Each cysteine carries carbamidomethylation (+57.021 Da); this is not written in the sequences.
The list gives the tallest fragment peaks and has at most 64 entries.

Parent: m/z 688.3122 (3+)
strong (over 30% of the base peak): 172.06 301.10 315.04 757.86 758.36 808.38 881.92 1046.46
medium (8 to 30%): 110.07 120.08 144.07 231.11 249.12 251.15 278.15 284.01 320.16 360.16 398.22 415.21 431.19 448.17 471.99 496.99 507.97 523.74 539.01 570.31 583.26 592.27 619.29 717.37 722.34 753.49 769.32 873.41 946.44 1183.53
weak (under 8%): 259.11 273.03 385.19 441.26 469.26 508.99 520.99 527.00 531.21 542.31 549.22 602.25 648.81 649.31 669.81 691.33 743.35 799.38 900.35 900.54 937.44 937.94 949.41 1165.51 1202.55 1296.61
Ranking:
  [Acetyl]-EEFTAFLHPEEFEHMK, probability 99%
PTMs: acetylation on the N-terminus
Formula: C95H131N21O29S
Theoretical neutral mass: 2061.9142 Da
Intensity explained: 74%
Backbone bonds with an ion: 12 of 15
From protein: Reticulocalbin-1 (RCN1, Q15293)
Organism: Homo sapiens
Measured neutral mass: 2061.915 Da
Residues the ladder does not order: F12-E13, M15-K16
Ions assigned: 110.07 (immonium H) | 120.08 (immonium F) | 144.07 (a1) | 172.06 (b1) | 231.11 (internal-FT-H2O) | 249.12 (internal-FT) | 251.15 (internal-LH) | 278.15 (y2) | 301.10 (b2) | 320.16 (internal-FTA) | 398.22 (internal-FLH) | 415.21 (y3) | 448.17 (b3) | 469.26 (internal-AFLH) | 523.74 (y8++) | 531.21 (b4-H2O) | 549.22 (b4) | 583.26 (y9-H2O++) | 592.27 (y9++) | 602.25 (b5-H2O) | 648.81 (y10++) | 691.33 (y5) | 722.34 (y11++) | 757.86 (y12++) | 758.36 (y12++ 13C) | 769.32 (internal-PEEFEH) | 799.38 (y13-H2O++) | 808.38 (y13++) | 873.41 (y14-NH3++) | 881.92 (y14++) | 937.44 (y15-H2O++) | 937.94 (y15-H2O++ 13C) | 946.44 (y15++) | 949.41 (y7) | 1046.46 (y8) | 1165.51 (y9-H2O) | 1183.53 (y9) | 1296.61 (y10)

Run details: The biological source of the sample is Homo sapiens. The sample was digested using trypsin. Method used for fragmentation: HCD.